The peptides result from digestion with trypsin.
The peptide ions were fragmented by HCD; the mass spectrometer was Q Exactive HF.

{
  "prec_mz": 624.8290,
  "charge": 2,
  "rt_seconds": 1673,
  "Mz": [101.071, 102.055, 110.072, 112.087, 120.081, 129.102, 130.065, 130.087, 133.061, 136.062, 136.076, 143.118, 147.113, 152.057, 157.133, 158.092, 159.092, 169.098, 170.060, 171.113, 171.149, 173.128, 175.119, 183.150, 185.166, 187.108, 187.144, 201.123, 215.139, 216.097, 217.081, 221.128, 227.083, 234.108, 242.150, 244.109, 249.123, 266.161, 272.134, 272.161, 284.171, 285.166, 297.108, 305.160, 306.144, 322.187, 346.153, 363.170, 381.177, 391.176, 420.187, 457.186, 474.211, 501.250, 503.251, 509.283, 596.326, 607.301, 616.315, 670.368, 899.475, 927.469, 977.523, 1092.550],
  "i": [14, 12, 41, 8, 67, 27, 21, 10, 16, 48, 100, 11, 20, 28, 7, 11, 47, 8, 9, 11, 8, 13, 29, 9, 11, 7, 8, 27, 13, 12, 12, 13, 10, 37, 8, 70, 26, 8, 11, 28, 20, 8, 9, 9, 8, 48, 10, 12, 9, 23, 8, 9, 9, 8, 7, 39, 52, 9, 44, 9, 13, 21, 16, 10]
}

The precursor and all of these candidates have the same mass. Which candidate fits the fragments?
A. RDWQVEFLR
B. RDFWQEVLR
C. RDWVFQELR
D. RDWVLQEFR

D, namely RDWVLQEFR.

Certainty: very high, 98%
Fragment annotation: 175.119 y1 | 322.187 y2 | 977.523 y7 | 1092.550 y8 | 272.134 b2 | 670.368 b5 | 927.469 b7 | 158.092 y1-NH3 | 305.160 y2-NH3 | 899.475 a7 | 616.315 precursor-NH3 2+ | 101.071 imm(Q) | 102.055 imm(E) | 112.087 imm(R-NH3) | 120.081 imm(F) | 159.092 imm(W)